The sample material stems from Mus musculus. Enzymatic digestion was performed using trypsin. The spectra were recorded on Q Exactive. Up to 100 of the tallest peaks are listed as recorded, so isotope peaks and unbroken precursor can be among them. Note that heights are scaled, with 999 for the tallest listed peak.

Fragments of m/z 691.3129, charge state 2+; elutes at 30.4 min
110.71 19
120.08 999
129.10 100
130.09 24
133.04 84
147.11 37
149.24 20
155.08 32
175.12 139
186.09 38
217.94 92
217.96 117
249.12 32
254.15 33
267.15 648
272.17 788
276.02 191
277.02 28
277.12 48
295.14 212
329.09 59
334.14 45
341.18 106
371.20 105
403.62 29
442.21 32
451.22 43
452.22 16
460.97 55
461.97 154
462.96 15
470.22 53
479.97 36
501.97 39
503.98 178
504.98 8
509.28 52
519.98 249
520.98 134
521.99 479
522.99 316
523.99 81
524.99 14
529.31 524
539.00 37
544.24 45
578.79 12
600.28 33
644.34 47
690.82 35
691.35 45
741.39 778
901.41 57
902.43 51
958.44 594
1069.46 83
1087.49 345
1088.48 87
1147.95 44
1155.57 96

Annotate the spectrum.
120.08: imm F, 272.17: y2, 741.39: y6, 267.15: a2, 958.44: y8, 529.31: y4, 1087.49: y9, 295.14: b2, 175.12: y1, 341.18: int(PDK), 371.20: y6²⁺, 133.04: imm C(cam), 470.22: int(PDKE), 277.12: int(FE), 644.34: y5, 334.14: int(FEG), 544.24: y9²⁺, 451.22: y7²⁺, 442.21: y7-H2O²⁺, 249.12: int(FE-CO)

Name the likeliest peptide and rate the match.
{"FFEGC(+57.02)PDKEPR": "99%"}